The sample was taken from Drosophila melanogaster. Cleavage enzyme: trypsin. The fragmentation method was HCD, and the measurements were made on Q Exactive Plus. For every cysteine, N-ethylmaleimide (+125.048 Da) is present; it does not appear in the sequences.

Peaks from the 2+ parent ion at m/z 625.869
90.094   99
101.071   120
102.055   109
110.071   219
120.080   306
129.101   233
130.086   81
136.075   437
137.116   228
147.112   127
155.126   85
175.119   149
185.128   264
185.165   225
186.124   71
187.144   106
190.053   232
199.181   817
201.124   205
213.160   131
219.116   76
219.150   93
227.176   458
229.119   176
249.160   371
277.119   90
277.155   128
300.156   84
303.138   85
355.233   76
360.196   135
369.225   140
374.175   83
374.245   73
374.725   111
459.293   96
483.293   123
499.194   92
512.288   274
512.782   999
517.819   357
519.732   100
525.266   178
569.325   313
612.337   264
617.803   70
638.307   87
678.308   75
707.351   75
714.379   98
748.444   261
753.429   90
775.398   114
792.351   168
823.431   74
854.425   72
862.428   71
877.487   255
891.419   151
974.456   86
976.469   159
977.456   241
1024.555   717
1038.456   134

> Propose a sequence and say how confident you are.
  LIFEK(+8.01)EQGLR(+10.01) (99%)

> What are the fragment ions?
101.071 Imm-Q; 102.055 Imm-E; 120.080 Imm-F; 185.128 y1; 199.181 a2; 227.176 b2; 277.119 int. FE; 355.233 y3; 374.245 b3; 374.725 y6++; 483.293 y4; 512.782 y8++; 569.325 y9++; 612.337 y5; 748.444 y6; 877.487 y7; 1024.555 y8

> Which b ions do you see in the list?
b2 and b3.